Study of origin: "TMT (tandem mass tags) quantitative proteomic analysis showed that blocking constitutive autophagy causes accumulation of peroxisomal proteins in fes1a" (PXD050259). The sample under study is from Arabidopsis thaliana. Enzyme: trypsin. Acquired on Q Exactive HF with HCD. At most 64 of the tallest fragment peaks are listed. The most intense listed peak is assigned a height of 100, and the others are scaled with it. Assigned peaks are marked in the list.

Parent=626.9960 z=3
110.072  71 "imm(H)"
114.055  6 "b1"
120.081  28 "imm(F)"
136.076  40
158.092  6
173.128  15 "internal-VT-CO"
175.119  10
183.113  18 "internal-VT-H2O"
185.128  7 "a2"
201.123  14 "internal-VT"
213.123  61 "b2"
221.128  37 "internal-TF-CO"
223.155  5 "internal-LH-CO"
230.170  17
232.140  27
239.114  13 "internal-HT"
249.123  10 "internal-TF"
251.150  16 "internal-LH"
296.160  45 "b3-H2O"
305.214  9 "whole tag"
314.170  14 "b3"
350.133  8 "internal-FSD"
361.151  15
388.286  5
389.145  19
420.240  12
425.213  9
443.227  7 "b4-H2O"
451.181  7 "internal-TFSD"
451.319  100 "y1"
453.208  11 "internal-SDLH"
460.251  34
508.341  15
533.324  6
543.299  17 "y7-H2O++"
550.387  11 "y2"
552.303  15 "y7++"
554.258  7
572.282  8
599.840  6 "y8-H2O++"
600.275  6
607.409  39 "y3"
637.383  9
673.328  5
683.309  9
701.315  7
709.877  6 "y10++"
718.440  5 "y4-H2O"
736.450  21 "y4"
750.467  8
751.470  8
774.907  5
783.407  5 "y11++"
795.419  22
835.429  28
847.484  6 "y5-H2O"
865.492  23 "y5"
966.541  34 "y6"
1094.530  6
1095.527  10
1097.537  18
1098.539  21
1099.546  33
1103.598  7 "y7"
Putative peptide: [Acetyl]-AVTFSDLHTEEGVK[TMTpro]
Chance of being right: 99%
Elemental formula: C77[13C]7H132N18[15N]2O28 | Calculated monoisotopic mass: 1877.9695 Da | Error: -1.8 ppm | Matched intensity: 62%